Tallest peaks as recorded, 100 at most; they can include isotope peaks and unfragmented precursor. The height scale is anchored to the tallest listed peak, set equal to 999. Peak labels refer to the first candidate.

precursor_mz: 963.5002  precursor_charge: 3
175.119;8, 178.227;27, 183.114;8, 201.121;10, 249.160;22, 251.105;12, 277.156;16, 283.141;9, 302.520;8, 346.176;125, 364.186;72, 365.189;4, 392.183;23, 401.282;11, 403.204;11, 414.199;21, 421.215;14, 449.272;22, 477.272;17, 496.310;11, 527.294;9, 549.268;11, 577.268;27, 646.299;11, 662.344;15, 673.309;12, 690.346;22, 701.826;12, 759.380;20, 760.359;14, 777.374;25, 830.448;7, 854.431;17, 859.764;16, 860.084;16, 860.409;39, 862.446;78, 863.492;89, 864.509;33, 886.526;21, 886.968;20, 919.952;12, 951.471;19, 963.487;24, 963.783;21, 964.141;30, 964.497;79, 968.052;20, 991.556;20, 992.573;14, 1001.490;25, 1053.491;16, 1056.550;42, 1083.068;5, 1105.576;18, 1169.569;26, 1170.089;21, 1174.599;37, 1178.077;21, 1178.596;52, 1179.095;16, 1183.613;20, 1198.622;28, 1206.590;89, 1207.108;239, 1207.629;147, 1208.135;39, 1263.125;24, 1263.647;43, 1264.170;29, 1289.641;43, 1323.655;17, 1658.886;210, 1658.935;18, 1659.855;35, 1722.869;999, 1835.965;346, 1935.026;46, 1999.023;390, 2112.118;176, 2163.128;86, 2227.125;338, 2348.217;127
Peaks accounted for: y1 175.119 | y3 401.282 | y7 863.492 | y8++ 496.310 | y14 1722.869 | y15 1835.965 | y16 1999.023 | y17 2112.118 | y17++ 1056.550 | y18 2227.125 | y19++ 1178.077 | y20++ 1206.590 | b2 201.121 | b3 364.186 | b4 477.272 | b6 662.344 | b7 777.374 | b11 1263.647 | y14-CH4SO 1658.886 | y16-CH4SO 1935.026 | y18-CH4SO 2163.128 | y18-NH3++ 1105.576 | y19-NH3++ 1169.569 | y20-CH4SO 2348.217 | b2-H2O 183.114 | b3-H2O 346.176 | b7-H2O 759.380 | b7-NH3 760.359 | b18-NH3++ 1053.491 | a4 449.272 | internal-YL-CO 249.160 | internal-YL 277.156 | internal-DLY 392.183 | internal-LGQD 414.199 | b3 isotope 365.189
Peptide call: ISYLGQDLYIPTM[+15.9949]EQEKPVHELIR (prob. 0.90)
Modified residues: oxidation on M13; Calculated mass: 2887.4790 Da; Cleavages seen: 14 of 23; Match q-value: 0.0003; Species: Drosophila melanogaster; Residues the ladder does not order: I1-S2, T12-E16, P18-E21

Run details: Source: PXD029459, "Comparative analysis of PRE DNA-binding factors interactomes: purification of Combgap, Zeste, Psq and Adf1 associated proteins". The biological material was derived from Drosophila melanogaster. S2 nuclear extract immunoprecipitated with antibody-coupled protein A Sepharose, SDS elution, TCA precipitation, SDC reduction/alkylation, trypsin digestion, SDB-RPS StageTip cleanup; nanoLC C18 reverse phase, Orbitrap Fusion Lumos, DDA with HCD. Experimental condition: strain: S2 cells; material: nuclear extract; extract: immunoprecipitation eluate. Cleavage enzyme: trypsin. Which instrument? Orbitrap Fusion Lumos.